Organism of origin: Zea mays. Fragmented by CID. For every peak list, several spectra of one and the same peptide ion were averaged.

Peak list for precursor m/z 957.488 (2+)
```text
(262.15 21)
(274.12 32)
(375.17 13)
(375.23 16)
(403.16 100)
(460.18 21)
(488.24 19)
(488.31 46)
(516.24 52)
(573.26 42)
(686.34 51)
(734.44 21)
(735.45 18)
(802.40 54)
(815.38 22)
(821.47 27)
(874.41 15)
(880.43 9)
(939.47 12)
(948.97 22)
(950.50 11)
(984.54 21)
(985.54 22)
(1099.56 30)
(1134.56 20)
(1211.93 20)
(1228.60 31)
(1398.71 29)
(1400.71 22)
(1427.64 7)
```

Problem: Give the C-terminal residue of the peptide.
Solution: Arginine, written R.

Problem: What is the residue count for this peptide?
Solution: It has 16 residues.

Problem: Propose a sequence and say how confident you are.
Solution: LC(cam)EIGLEDYSFVLLSR (prob. 99%)

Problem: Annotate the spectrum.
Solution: 403.16 is b3, 516.24 is b4, 686.34 is b6, 488.31 is y4, 573.26 is b5, 274.12 is b2, 1228.60 is y10, 1099.56 is y9, 1398.71 is y12, 821.47 is y7, 948.97 is parent-NH3²⁺, 985.54 is y8 13C, 815.38 is b7, 984.54 is y8, 262.15 is y2, 734.44 is y6, 460.18 is internal C(cam)EIG, 488.24 is a4, 735.45 is y6 13C, 375.23 is y3, 375.17 is a3

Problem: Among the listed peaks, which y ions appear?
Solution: y2, y3, y4, y6, y7, y8, y9, y10 and y12.

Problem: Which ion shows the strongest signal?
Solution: Assignment for m/z 403.16: b3, i.e. the first 3 residues (LCE), charge 1+.